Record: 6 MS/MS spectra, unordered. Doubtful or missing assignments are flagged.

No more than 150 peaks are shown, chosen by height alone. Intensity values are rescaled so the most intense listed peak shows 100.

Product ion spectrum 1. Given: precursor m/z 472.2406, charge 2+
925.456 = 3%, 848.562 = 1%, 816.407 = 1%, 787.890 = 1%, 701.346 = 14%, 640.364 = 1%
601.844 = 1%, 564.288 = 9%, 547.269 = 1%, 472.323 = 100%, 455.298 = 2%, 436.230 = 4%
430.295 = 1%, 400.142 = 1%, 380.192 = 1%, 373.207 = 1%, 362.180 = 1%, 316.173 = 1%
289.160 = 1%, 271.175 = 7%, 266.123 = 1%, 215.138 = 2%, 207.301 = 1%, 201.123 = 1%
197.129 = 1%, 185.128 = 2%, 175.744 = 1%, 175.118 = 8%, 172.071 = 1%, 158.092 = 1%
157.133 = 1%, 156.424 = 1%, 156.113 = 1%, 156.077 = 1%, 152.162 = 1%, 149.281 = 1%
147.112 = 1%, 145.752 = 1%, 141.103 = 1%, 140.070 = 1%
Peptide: EIHQFNR [good]
Explained peaks:
m/z 158.092: y1-NH3
m/z 175.118: y1
m/z 215.138: a2
m/z 266.123: int HQ
m/z 289.160: y2
m/z 362.180: b3-H2O
m/z 380.192: b3
m/z 436.230: y3
m/z 564.288: y4
m/z 701.346: y5

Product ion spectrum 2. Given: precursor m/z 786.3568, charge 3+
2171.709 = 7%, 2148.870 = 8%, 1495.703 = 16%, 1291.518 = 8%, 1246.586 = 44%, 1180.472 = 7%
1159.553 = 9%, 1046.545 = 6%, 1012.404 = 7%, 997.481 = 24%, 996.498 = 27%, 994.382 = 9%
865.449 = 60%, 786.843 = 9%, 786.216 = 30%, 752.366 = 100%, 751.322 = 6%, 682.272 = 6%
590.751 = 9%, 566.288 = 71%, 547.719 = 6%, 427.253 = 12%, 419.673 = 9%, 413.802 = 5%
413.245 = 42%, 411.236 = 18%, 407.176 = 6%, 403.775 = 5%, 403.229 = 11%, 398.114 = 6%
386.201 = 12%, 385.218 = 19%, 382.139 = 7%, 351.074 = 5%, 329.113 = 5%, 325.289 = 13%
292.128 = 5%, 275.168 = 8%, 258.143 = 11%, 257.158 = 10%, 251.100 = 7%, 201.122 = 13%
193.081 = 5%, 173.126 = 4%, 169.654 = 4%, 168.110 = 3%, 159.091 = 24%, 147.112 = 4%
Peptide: unassigned

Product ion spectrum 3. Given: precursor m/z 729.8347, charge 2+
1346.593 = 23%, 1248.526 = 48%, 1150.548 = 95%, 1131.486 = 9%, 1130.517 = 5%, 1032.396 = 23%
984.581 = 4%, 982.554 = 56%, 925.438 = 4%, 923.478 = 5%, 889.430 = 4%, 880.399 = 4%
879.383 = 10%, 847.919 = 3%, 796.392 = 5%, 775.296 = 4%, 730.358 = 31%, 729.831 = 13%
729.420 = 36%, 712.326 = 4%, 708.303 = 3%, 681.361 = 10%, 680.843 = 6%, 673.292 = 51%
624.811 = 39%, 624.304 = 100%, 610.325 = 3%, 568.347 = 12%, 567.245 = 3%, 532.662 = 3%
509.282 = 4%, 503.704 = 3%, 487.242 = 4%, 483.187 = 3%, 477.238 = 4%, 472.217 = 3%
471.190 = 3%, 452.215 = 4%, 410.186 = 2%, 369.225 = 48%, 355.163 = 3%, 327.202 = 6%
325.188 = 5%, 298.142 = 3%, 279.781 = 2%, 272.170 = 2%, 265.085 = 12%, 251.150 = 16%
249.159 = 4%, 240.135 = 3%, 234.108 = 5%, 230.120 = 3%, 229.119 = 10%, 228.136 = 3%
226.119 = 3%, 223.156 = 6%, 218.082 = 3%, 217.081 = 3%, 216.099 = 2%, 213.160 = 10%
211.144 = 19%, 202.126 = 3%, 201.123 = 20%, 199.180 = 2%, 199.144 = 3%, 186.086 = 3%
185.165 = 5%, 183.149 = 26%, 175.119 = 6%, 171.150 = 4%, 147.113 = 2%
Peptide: no reliable match

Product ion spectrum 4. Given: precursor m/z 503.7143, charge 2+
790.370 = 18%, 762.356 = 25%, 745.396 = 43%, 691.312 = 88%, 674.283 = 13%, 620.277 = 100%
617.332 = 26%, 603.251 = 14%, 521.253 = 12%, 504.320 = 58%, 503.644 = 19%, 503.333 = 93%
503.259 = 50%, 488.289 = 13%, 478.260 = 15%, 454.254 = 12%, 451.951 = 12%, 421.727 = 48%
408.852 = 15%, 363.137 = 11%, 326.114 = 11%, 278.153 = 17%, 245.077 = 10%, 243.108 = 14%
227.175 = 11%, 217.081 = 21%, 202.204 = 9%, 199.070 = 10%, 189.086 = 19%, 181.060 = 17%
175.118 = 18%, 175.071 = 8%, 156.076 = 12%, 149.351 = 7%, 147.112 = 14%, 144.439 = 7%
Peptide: unassigned

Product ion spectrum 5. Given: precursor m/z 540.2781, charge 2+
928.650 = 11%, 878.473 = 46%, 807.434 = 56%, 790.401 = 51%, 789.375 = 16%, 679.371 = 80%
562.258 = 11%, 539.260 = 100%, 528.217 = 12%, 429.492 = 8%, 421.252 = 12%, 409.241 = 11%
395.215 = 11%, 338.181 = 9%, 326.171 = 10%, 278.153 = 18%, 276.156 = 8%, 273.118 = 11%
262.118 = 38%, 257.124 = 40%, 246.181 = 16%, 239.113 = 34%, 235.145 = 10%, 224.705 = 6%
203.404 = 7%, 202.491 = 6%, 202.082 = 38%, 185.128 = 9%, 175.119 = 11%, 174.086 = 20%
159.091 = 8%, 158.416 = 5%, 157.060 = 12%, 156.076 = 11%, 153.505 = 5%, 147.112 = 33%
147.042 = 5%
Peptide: NSAQGNVYVK [good]
Explained peaks:
m/z 147.112: y1
m/z 174.086: a2
m/z 202.082: b2
m/z 246.181: y2
m/z 257.124: int AQG
m/z 273.118: b3
m/z 409.241: y3
m/z 679.371: y6
m/z 790.401: y7-NH3
m/z 807.434: y7
m/z 878.473: y8

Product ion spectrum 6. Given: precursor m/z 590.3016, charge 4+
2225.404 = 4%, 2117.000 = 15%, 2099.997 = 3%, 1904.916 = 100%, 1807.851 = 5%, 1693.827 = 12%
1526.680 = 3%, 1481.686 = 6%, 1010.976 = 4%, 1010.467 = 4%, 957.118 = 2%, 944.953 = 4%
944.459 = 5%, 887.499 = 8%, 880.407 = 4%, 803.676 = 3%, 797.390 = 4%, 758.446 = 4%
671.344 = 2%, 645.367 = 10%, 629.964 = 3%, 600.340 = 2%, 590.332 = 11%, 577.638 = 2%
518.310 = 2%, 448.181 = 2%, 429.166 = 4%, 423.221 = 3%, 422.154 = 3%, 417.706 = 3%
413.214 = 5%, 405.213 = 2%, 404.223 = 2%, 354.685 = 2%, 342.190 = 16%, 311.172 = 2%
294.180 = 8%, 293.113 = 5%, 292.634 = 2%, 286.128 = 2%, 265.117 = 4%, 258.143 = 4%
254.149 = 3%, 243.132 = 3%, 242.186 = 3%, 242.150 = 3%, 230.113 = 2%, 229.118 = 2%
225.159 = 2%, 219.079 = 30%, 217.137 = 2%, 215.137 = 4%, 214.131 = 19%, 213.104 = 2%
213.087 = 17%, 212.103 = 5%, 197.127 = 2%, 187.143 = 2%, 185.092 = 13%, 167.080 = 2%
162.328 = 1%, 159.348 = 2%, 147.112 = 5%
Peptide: not identified

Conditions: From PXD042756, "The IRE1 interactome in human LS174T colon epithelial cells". The biological source of the sample is Homo sapiens. Affinity purification mass spectrometry in LS174T colon epithelial cells compared interaction partners of FLAG-tagged IRE1beta and IRE1alpha against empty-vector control cells. Transgene expression was induced with doxycycline, with three pulldown repeats per condition. Digestion: trypsin. Instrument = Q Exactive. Peaks come from MaxQuant's processed lists, in which most multiply charged fragments are given as 1+.